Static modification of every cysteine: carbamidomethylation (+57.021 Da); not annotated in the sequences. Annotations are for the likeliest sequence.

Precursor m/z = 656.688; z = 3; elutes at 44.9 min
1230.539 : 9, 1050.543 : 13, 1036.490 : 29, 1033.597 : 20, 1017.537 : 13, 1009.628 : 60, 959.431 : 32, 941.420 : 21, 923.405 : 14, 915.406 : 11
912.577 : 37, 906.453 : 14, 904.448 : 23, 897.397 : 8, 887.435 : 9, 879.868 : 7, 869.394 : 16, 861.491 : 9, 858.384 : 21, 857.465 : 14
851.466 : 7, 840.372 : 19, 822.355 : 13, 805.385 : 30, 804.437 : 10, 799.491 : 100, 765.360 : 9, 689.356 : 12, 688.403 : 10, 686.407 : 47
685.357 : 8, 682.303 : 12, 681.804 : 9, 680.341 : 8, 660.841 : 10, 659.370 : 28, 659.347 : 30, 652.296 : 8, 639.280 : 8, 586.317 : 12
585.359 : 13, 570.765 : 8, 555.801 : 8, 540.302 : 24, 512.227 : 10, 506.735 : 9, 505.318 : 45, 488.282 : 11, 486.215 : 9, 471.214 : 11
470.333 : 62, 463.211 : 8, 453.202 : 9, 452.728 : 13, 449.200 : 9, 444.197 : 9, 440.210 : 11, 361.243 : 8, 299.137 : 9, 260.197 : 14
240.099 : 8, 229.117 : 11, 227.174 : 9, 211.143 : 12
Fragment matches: 260.197 [y2 +LK], 470.333 [y4 +PL], 585.359 [y5 +D], 686.407 [y6 +T], 799.491 [y7 +I], 912.577 [y8 +I], 1009.628 [y9 +P], 505.318 [y9^2+], 858.384 [b8], 959.431 [b9 +T], 453.202 [b4-NH3], 682.303 [b6-H2O], 840.372 [b8-H2O], 941.420 [b9-H2O], 471.214 [b9-H2O^2+], 211.143 [internal-PI], 227.174 [internal-II], 540.302 [internal-PIITD]
Matches: {"EDKPETGTTPIITDPLLK": "fairly high, 90%"}
Elemental formula: C87H146N20O31
Monoisotopic mass: 1967.0463 Da
Share of listed intensity explained: 49%
Residues whose order the peaks leave open: E1-T8, P15-L16, L17-K18

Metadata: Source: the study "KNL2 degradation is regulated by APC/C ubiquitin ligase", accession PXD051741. In terms of species, the sample is from Arabidopsis thaliana. Experimental condition: extract: IgG bead affinity purification, in-gel tryptic digest. Proteins were cut into peptides with trypsin. The measurements were made on maXis.